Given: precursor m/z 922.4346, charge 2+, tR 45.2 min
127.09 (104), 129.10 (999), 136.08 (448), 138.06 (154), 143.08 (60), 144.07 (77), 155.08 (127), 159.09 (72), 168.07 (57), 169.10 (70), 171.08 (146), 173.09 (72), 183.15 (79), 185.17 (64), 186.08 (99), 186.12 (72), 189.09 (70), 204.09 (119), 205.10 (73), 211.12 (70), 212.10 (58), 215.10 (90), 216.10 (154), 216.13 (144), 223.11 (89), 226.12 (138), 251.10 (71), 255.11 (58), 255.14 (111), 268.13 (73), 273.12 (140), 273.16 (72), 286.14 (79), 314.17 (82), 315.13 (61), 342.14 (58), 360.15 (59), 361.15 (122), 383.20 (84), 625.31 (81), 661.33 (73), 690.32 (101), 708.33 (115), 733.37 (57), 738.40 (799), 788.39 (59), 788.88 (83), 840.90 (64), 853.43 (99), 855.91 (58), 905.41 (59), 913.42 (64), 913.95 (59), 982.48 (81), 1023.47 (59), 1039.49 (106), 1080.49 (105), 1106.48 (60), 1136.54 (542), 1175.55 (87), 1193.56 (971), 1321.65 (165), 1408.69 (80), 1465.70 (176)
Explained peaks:
y6+	738.40
y7+	853.43
y8+	982.48
y9+	1039.49
y10+	1136.54
y11+	1193.56
y12+	1321.65
y12++	661.33
y13+	1408.69
y14+	1465.70
y14++	733.37
y16++	840.90
b2+	251.10
b7+	708.33
b11+	1106.48
y11-H2O+	1175.55
y15-H2O++	788.39
y15-NH3++	788.88
b3-H2O+	361.15
b7-H2O+	690.32
a2+	223.11
parent-H2O++	913.42
GP-CO internal	127.09
GP internal	155.08
AT internal	173.09
KG internal	186.12
GPG internal	212.10
SQ internal	216.10
SK internal	216.13
SQG-H2O internal	255.11
GSK-H2O internal	255.14
SQG internal	273.12
GSK internal	273.16
SQGS internal	360.15
imm Y	136.08
First choice: YSQGSKGPGEDFRMATL [0.99]
PTMs: none
Measured neutral mass: 1842.855 Da
Residues the ladder does not order: F12-L17

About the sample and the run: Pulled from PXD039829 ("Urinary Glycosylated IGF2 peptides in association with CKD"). The material is from Homo sapiens. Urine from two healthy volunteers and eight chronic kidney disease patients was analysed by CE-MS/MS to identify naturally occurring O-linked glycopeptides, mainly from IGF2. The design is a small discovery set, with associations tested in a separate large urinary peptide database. Conditions of this sample: material: urine; method: CE-MS/MS, Orbitrap Velos, positive mode, HCD. The spectra come from peptides that were not subjected to protease digestion.